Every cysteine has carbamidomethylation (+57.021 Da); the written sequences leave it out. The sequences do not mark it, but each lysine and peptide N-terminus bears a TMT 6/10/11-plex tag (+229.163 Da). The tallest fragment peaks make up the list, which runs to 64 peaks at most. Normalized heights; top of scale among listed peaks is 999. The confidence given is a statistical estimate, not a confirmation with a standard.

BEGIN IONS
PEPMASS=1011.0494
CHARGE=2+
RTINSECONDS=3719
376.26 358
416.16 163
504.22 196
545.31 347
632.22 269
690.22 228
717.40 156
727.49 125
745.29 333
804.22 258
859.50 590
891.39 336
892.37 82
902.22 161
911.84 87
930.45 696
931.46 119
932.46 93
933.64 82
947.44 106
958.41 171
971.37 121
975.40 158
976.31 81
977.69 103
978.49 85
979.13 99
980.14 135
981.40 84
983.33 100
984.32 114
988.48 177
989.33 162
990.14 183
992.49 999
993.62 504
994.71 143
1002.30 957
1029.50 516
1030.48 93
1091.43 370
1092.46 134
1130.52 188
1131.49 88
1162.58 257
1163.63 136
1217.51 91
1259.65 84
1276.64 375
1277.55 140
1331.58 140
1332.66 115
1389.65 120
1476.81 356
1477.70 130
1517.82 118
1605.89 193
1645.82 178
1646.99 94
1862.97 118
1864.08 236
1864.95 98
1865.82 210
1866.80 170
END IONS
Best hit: WESLNAVTSNWQK
How sure: 0.99
Other possibilities: n/a
Mods: only the fixed ones
Formula: C86[13C]8H143N21[15N]2O26
Precursor mass error: +2.9 ppm
Explained intensity: 78%
Bonds covered: 12 of 12
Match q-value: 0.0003
Taxon: Homo sapiens
Precursor neutral mass: 2020.084 Da
Marked peaks:
992.49,y6
1002.30,precursor-H2O(2+)
930.45,b6
859.50,b5
1029.50,b7
993.62,y6 iso1
1276.64,y9
1091.43,y7
376.26,y1
1476.81,y11
545.31,b2
891.39,y5
745.29,b4
632.22,b3
804.22,y4
1162.58,y8
690.22,y3
504.22,y2
1605.89,y12
1130.52,b8
1645.82,b12
416.16,b1
975.40,y6-NH3
717.40,a4
1331.58,b10
1277.55,y9 iso1
1163.63,y8 iso1
1092.46,y7 iso1
1477.70,y11 iso1
727.49,b4-H2O
1389.65,y10
931.46,b6 iso1
1517.82,b11
1332.66,b10 iso1
1646.99,b12 iso1
1030.48,b7 iso1
1217.51,b9
1131.49,b8 iso1
1259.65,y9-NH3
892.37,y5 iso1
976.31,y6-NH3 iso1

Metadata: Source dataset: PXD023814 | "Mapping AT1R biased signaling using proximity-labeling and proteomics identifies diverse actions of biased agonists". Sample: Homo sapiens. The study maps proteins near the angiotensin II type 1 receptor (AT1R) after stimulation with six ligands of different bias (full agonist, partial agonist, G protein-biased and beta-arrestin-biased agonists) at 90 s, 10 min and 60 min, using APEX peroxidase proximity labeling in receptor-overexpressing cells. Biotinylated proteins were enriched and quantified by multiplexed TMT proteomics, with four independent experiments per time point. Sample details: material: cells (streptavidin-enriched proximity-labeled proteins); genotype: doxycycline-inducible AT1R-APEX overexpression; extract: biotin-streptavidin enrichment; method: TMT multiplexed labeling, Orbitrap. Proteins were subjected to digestion with trypsin. The fragmentation method was CID. Low-resolution MS/MS; allow 0.5 m/z on fragment masses.